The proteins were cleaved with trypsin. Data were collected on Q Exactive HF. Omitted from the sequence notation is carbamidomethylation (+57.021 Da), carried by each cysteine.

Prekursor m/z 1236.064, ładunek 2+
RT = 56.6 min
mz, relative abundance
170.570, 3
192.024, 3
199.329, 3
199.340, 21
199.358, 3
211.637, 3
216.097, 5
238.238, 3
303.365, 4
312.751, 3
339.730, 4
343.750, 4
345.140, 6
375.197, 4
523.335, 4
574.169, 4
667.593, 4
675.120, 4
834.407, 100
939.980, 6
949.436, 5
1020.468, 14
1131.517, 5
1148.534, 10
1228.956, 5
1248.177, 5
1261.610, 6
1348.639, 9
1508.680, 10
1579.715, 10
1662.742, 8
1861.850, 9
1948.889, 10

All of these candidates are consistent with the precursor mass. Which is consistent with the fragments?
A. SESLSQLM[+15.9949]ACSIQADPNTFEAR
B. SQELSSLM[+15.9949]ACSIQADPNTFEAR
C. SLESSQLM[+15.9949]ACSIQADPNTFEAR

SQELSSLM[+15.9949]ACSIQADPNTFEAR, listed as B. Matched fragment ions of the b and y series: 9 for A, 11 for B and 9 for C.

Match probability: 99%
Ion assignments:
m/z 375.197: y3
m/z 834.407: y7
m/z 949.436: y8
m/z 1020.468: y9
m/z 1148.534: y10
m/z 1261.610: y11
m/z 1348.639: y12
m/z 1508.680: y13
m/z 1579.715: y14
m/z 216.097: b2
m/z 345.140: b3
m/z 1131.517: y10-NH3
m/z 1662.742: y15-CH4SO